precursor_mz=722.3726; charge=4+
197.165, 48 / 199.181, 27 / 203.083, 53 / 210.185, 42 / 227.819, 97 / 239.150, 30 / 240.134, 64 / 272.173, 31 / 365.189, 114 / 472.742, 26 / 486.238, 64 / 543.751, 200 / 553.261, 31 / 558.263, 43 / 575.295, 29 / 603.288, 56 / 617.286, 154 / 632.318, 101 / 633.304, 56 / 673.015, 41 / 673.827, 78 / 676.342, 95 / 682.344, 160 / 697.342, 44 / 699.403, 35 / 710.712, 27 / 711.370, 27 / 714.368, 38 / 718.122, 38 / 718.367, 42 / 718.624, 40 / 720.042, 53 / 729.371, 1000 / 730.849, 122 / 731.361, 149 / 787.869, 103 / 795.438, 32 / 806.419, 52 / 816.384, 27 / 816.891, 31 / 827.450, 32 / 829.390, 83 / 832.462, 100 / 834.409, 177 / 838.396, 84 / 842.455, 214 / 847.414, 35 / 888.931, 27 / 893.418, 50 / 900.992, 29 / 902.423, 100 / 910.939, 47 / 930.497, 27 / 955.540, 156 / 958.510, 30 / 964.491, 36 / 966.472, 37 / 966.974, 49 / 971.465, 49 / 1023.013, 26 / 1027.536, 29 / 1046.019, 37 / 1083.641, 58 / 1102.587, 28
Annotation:
y7 729.371
y8 842.455
b9(2+) 543.751
b7 834.409
b17(3+) 682.344
y9 955.540
b10(2+) 617.286
b12(2+) 730.849
y7(2+) 365.189
b13(2+) 787.869
y6 632.318
b15(2+) 902.423
b14(2+) 838.396
b14-H2O(2+) 829.390
b11(2+) 673.827
b8(2+) 486.238
y10 1083.641
int. AM 203.083
b18(3+) 720.042
a7 806.419
b15-H2O(2+) 893.418
b8 971.465
b16(2+)+i 966.974
b5 558.263
parent-NH3(4+)+i 718.367
parent-NH3(4+)+2i 718.624
parent-NH3(4+) 718.122
b16(2+) 966.472
y2 272.173
y17(2+) 958.510
y16(2+) 900.992
y5 575.295
b17(2+) 1023.013
Matches:
1) SRGEQYLHDFINNTQKLLPGTAMPR (0.99)
Modifications: none; Chemical formula: C126H200N38O38S; Error: +0.2 ppm; Intensity explained: 72%; Bond coverage: 16 of 24

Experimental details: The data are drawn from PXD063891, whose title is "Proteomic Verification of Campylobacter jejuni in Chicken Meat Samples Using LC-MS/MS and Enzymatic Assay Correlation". Sample origin: Campylobacter jejuni. Colonies lysed in urea or SDS loading buffer with heat, short SDS-PAGE stacking into one band, in-gel trypsin digestion, desalting; nanoLC C18 20-min gradient, Orbitrap Exploris 240 positive mode DDA. The sample: material: bacterial colonies isolated from retail chicken meat; medium: selective agar, microaerobic, 37 °C; extract: whole-cell lysate, in-gel trypsin digest. The proteins underwent trypsin digestion. Tandem mass spectra were obtained on Orbitrap Exploris 240.